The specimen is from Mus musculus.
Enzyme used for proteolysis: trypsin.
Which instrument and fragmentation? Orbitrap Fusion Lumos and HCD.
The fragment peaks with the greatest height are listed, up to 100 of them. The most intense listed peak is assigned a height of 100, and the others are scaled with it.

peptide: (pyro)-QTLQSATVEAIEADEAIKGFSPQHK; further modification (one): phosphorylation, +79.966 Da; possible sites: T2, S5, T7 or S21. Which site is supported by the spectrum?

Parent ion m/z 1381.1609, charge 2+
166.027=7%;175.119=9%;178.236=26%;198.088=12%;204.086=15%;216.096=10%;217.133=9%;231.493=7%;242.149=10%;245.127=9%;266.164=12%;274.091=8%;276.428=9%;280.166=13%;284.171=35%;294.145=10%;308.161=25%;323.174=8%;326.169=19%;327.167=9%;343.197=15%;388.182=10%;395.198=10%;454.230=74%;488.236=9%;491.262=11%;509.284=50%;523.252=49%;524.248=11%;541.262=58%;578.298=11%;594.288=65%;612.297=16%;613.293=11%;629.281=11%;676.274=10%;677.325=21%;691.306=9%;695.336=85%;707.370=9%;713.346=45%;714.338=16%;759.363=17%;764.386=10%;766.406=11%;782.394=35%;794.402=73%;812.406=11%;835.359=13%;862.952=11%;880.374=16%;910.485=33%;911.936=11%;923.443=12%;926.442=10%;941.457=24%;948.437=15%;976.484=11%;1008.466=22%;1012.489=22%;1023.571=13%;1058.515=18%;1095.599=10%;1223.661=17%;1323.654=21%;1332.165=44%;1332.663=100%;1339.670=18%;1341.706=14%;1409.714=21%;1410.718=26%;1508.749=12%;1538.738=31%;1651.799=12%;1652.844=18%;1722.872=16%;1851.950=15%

The site that agrees with b7 at 713.346, b9 at 941.457 and y8 at 1008.466 is S21 and not T7. b5 at 541.262, b7 at 713.346 and b9 at 941.457 can be explained by S21 but not by S5. A modification at S21 accounts for b4 at 454.230, b5 at 541.262 and b7 at 713.346, whereas one at T2 does not. With the modification at S21, the peptide reads (pyro)-QTLQSATVEAIEADEAIKGFS(ph)PQHK.

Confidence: 99%
What each peak is:
1332.663	precursor-H3PO4(2+) M+1
695.336	b7-H2O
454.230	b4
794.402	b8-H2O
594.288	b6-H2O
541.262	b5
509.284	y4
523.252	b5-H2O
713.346	b7
1332.165	precursor-H3PO4(2+)
284.171	y2
782.394	y7-H3PO4
910.485	y8-H3PO4
1538.738	y14-H3PO4
1410.718	y13-H3PO4 M+1
308.161	b3-H2O
941.457	b9
1008.466	y8
1012.489	b10
1409.714	y13-H3PO4
326.169	b3
1223.661	y11-H3PO4
612.297	b6
1722.872	y16-H3PO4
880.374	y7
343.197	internal-TLQ
1851.950	y17-H3PO4
1023.571	y9-H3PO4
923.443	b9-H2O
198.088	internal-QS-H2O
812.406	b8
578.298	y5-H3PO4
388.182	internal-QSAT
242.149	internal-LQ
676.274	y5
216.096	internal-QS
395.198	y3-NH3